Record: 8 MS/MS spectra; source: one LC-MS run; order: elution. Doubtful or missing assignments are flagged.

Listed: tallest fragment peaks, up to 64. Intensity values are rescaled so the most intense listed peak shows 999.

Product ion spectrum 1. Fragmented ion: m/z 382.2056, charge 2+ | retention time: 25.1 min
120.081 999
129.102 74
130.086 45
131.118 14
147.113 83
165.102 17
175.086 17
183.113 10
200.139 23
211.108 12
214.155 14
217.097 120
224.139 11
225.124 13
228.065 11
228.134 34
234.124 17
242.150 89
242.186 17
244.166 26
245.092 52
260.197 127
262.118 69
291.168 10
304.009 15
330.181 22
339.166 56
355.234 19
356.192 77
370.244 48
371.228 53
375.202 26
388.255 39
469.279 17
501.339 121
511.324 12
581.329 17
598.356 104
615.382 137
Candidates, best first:
1) AAC[Trioxidation]LLPK (confidence 0.20)
2) SEASQLK isolated at M+1 (confidence 0.05)
The fragments do not clearly separate these candidates.
Fragment ions, taking the likeliest candidate: 129.102 -> y1-H2O, 130.086 -> y1-NH3, 147.113 -> y1, 244.166 -> y2

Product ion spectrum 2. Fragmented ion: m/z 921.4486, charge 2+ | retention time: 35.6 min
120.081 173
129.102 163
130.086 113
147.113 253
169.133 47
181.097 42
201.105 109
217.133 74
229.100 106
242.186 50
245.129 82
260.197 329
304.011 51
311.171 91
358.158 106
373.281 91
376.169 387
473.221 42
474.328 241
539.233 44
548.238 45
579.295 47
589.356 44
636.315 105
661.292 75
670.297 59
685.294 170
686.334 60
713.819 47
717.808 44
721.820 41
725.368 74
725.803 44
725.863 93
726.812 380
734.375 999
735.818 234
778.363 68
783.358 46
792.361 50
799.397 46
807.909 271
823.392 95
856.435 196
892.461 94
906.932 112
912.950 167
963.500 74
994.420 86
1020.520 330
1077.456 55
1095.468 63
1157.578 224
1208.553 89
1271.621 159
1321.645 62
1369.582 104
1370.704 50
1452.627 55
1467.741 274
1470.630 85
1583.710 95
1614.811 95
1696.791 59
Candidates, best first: no peptide assigned

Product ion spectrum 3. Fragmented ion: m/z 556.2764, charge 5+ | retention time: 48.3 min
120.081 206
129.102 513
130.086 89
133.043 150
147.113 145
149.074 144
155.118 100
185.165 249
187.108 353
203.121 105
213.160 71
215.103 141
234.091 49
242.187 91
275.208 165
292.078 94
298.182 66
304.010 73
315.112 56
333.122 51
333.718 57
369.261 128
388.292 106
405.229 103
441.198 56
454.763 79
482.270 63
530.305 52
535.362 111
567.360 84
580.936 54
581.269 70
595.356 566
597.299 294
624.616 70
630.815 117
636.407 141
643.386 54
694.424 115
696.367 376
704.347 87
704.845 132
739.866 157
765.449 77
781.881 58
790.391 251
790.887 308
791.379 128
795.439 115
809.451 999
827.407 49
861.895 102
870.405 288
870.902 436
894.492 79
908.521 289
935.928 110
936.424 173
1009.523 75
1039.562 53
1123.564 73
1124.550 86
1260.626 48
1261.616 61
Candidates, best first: unknown

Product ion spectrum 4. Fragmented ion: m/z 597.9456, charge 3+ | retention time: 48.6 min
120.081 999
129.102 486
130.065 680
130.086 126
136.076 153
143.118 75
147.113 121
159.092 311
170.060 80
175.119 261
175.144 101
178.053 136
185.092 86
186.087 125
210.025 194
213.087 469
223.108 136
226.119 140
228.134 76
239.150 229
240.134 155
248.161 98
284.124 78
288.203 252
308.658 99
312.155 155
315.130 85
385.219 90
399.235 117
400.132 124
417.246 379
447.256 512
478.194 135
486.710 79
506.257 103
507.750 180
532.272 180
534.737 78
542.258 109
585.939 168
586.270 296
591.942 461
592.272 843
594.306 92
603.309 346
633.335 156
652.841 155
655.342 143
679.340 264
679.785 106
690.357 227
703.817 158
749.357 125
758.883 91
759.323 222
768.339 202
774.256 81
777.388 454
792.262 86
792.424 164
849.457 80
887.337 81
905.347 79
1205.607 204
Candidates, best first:
1) QKEGYGDALLFDELR, carrying a calcium ion in place of two protons (+37.947 Da) at an undetermined site (confidence 0.90)
From protein: Inactive protein-arginine deiminase type-6 (PADI6, Q6TGC4)
Fragment ions: 120.081 -> b2-H2O(2+), 136.076 -> immonium Y, 175.119 -> y1, 185.092 -> b3-NH3(2+), 239.150 -> b2-H2O, 240.134 -> b2-NH3, 288.203 -> y2, 399.235 -> y3-H2O, 400.132 -> b7-NH3(2+), 417.246 -> y3, 532.272 -> y4, 591.942 -> precursor-H2O(3+), 592.272 -> precursor-NH3(3+), 679.340 -> y5, 679.785 -> b12-NH3(2+), 703.817 -> y12(2+), 768.339 -> y13(2+), 792.424 -> y6

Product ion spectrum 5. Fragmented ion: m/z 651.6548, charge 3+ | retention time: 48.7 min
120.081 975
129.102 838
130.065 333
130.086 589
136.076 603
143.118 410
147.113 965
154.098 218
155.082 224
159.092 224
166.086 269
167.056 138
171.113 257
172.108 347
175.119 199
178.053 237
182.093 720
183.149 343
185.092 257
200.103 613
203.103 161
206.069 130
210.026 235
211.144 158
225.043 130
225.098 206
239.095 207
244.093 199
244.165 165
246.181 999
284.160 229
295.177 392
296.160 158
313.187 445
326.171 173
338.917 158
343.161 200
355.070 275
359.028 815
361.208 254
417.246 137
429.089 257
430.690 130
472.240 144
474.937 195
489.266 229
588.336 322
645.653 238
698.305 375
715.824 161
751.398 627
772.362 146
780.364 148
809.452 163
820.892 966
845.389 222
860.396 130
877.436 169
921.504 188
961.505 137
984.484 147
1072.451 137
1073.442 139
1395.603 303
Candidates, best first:
1) QAIPLDENEGIYVQDVK plus a sodium ion in place of a proton (+21.982 Da), site not determined (confidence 0.90)
From protein: Major vault protein (MVP, Q14764)
Fragment ions: 129.102 -> y1-H2O, 130.086 -> y1-NH3, 136.076 -> immonium Y, 143.118 -> int. GI-CO, 147.113 -> y1, 171.113 -> int. GI, 172.108 -> a2, 182.093 -> b2-H2O, 183.149 -> int. IP-CO, 200.103 -> b2, 211.144 -> int. IP, 244.093 -> int. EN, 246.181 -> y2, 295.177 -> b3-H2O, 296.160 -> b3-NH3, 313.187 -> b3, 343.161 -> int. VQD, 361.208 -> y3, 472.240 -> y4-NH3, 489.266 -> y4, 588.336 -> y5, 645.653 -> precursor-H2O(3+), 715.824 -> y12(2+), 751.398 -> y6, 772.362 -> y13(2+), 820.892 -> y14(2+), 877.436 -> y15(2+), 921.504 -> y8, 1072.451 -> b10-NH3

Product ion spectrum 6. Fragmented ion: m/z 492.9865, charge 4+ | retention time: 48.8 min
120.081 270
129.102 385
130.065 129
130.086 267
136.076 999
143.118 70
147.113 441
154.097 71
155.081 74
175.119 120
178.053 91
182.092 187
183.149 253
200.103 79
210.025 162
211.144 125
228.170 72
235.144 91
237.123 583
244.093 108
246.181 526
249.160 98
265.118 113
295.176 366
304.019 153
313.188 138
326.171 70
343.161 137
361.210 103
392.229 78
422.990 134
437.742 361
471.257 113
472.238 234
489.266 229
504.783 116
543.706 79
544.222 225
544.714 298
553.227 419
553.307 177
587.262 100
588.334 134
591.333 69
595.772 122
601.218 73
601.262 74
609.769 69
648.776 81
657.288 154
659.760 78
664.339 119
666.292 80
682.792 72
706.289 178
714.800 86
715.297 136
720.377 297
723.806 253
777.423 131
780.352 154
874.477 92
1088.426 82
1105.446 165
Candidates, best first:
1) QAIPLDENEGIYVQDVK, carrying a calcium ion in place of two protons (+37.947 Da) at an undetermined site (confidence 0.90)
From protein: Major vault protein (MVP, Q14764)
Fragment ions: 129.102 -> y1-H2O, 130.086 -> y1-NH3, 136.076 -> immonium Y, 147.113 -> y1, 182.092 -> b2-H2O, 183.149 -> int. IP-CO, 200.103 -> b2, 211.144 -> int. IP, 228.170 -> y2-H2O, 244.093 -> int. EN, 246.181 -> y2, 295.176 -> b3-H2O, 313.188 -> b3, 343.161 -> int. VQD, 361.210 -> y3, 392.229 -> b4-H2O, 471.257 -> y4-H2O, 472.238 -> y4-NH3, 489.266 -> y4, 588.334 -> y5, 714.800 -> y12-H2O(2+), 715.297 -> y12-NH3(2+), 723.806 -> y12(2+), 780.352 -> y13(2+), 1088.426 -> b10-NH3, 1105.446 -> b10

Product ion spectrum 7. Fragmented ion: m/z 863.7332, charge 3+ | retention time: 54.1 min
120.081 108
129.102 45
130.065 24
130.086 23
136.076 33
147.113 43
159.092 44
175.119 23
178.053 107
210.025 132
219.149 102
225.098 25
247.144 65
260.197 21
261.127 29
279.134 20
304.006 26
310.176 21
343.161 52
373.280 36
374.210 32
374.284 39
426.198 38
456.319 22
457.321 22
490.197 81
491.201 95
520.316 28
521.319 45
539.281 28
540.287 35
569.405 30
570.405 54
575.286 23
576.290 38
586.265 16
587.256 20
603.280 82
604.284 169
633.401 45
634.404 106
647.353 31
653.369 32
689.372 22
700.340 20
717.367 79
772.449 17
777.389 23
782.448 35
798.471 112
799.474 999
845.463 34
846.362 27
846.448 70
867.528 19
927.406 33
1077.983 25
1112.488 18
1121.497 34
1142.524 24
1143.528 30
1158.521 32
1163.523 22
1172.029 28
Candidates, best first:
1) VFTSSTISGGYAEYALAADHTVYK and a calcium ion in place of two protons (+37.947 Da), position not fixed by the fragments (confidence 0.40)
Fragment ions: 120.081 -> immonium F, 129.102 -> y1-H2O, 130.086 -> y1-NH3, 136.076 -> immonium Y, 147.113 -> y1, 219.149 -> a2, 247.144 -> b2, 310.176 -> y2, 647.353 -> y5, 846.362 -> y15-H2O(2+), 927.406 -> y17(2+), 1077.983 -> y20(2+), 1112.488 -> y21-H2O(2+), 1121.497 -> y21(2+), 1163.523 -> y22-NH3(2+), 1172.029 -> y22(2+)

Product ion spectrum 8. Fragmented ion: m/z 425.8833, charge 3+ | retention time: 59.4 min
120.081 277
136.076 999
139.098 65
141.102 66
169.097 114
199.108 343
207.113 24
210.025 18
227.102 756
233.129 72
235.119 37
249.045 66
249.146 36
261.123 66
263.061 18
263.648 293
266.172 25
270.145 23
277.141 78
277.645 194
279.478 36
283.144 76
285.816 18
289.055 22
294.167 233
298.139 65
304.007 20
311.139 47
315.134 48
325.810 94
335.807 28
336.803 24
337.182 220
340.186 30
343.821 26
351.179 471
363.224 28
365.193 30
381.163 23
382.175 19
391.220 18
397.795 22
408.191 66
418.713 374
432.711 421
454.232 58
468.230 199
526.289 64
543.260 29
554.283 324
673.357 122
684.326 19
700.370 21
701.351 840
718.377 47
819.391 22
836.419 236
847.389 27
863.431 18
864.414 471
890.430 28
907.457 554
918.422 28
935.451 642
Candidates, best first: not identified

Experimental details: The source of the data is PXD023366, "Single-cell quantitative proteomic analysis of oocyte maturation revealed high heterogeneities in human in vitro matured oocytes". Source organism: Homo sapiens. Conditions of this sample: material: oocyte (single cell); time: metaphase II; treatment: in vivo maturation. Protease used: trypsin. These are HCD spectra acquired on Q Exactive HF.